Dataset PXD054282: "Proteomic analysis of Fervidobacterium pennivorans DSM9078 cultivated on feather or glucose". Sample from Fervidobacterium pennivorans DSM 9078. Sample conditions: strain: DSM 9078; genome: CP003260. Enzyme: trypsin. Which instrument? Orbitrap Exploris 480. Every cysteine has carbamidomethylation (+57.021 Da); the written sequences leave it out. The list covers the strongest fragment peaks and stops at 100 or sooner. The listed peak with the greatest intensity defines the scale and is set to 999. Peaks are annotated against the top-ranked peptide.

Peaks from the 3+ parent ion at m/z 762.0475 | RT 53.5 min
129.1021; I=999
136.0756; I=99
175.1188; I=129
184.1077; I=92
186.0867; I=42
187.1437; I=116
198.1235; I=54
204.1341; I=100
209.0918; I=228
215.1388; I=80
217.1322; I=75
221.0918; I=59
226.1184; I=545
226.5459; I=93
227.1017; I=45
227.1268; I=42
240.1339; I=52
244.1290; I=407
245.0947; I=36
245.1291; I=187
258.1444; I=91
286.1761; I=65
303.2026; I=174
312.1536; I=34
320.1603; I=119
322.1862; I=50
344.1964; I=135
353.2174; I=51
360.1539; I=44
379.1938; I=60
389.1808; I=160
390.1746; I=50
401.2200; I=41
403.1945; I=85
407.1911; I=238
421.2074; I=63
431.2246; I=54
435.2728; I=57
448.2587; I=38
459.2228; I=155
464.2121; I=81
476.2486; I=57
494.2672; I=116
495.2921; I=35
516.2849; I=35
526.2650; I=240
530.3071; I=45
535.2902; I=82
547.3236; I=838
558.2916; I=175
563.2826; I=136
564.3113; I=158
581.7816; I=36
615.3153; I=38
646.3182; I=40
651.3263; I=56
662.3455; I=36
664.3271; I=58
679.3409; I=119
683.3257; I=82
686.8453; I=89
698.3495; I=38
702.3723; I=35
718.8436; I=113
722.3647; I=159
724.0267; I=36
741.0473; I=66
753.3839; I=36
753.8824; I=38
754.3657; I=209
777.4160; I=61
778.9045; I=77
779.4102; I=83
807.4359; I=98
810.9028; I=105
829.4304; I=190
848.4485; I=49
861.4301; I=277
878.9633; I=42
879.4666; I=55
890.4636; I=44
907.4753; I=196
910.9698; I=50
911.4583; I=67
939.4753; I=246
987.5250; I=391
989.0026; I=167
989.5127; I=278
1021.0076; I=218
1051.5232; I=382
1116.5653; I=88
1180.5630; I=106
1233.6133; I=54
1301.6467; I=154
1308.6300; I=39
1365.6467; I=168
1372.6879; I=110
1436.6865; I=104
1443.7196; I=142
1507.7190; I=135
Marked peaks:
| m/z | ion |
|---|---|
| 175.1188 | y1+ |
| 322.1862 | y2+ |
| 435.2728 | y3+ |
| 564.3113 | y4+ |
| 679.3409 | y5+ |
| 807.4359 | y6+ |
| 1051.5232 | y8+ |
| 526.2650 | y8++ |
| 1180.5630 | y9+ |
| 1308.6300 | y10+ |
| 1365.6467 | y11+ |
| 683.3257 | y11++ |
| 1436.6865 | y12+ |
| 718.8436 | y12++ |
| 1507.7190 | y13+ |
| 754.3657 | y13++ |
| 810.9028 | y14++ |
| 861.4301 | y15++ |
| 910.9698 | y16++ |
| 939.4753 | y17++ |
| 1021.0076 | y18++ |
| 244.1290 | b2+ |
| 407.1911 | b3+ |
| 464.2121 | b4+ |
| 563.2826 | b5+ |
| 664.3271 | b6+ |
| 777.4160 | b7+ |
| 848.4485 | b8+ |
| 1233.6133 | b12+ |
| 987.5250 | y8-CH4SO+ |
| 494.2672 | y8-CH4SO++ |
| 1116.5653 | y9-CH4SO+ |
| 581.7816 | y9-H2O++ |
| 1301.6467 | y11-CH4SO+ |
| 651.3263 | y11-CH4SO++ |
| 1372.6879 | y12-CH4SO+ |
| 686.8453 | y12-CH4SO++ |
| 1443.7196 | y13-CH4SO+ |
| 722.3647 | y13-CH4SO++ |
| 778.9045 | y14-CH4SO++ |
| 829.4304 | y15-CH4SO++ |
| 878.9633 | y16-CH4SO++ |
| 907.4753 | y17-CH4SO++ |
| 989.0026 | y18-CH4SO++ |
| 226.1184 | b2-H2O+ |
| 227.1017 | b2-NH3+ |
| 389.1808 | b3-H2O+ |
| 646.3182 | b6-H2O+ |
| 379.1938 | a3+ |
| 535.2902 | a5+ |
| 186.0867 | GQ internal |
| 187.1437 | TI-CO internal |
| 215.1388 | TI internal |
| 221.0918 | YG internal |
| 240.1339 | GVT-H2O internal |
| 245.0947 | PM[Oxidation] internal |
| 258.1444 | GVT internal |
| 286.1761 | TIA internal |
| 320.1603 | YGV internal |
| 421.2074 | YGVT internal |
| 448.2587 | KYGV internal |
| 136.0756 | Y immonium |
| 779.4102 | y14-CH4SO++ M+1 |
| 879.4666 | y16-CH4SO++ M+1 |
| 989.5127 | y18-CH4SO++ M+1 |
Proposed peptide: DKYGVTIAAGQEPM[Oxidation]KDEIFR (99%)
Chemical formula: C100H158N26O33S; Calculated monoisotopic mass: 2283.1205 Da; Matched intensity: 66%; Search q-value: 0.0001; Measured neutral mass: 2283.121 Da; Stretches of unproven order: D1-K2, P13-M14